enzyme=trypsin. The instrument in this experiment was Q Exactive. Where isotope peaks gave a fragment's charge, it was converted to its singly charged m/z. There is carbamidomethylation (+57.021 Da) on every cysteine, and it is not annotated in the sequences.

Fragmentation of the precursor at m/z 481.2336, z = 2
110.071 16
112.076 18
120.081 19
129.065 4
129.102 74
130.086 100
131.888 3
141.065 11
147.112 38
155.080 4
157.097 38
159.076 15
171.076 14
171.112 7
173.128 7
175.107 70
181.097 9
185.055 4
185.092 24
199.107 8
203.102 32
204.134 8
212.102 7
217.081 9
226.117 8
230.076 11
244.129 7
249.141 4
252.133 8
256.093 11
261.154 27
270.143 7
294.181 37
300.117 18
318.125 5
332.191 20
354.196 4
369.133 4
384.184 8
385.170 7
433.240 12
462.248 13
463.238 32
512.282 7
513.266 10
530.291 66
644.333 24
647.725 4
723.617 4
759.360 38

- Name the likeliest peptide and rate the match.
  TTDNPTANK
Confidence in the match: very high
Could also be: none close

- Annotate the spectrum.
  y1-NH3 130.086, y1-H2O 129.102, a2 175.107, y5 530.291, y7 759.360, y1 147.112, b2 203.102, y2 261.154, y6 644.333, b2-H2O 185.092, y3 332.191, b3-H2O 300.117, y4 433.240, DN internal 230.076, y5-NH3 513.266, PT-H2O internal 181.097, TD internal 217.081, NPTA internal 384.184, PTA-H2O internal 252.133, PT internal 199.107, y5-H2O 512.282, NP internal 212.102, y2-NH3 244.129, PTA internal 270.143, PT-CO internal 171.112, b3 318.125

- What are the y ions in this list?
  y1, y2, y3, y4, y5, y6 and y7.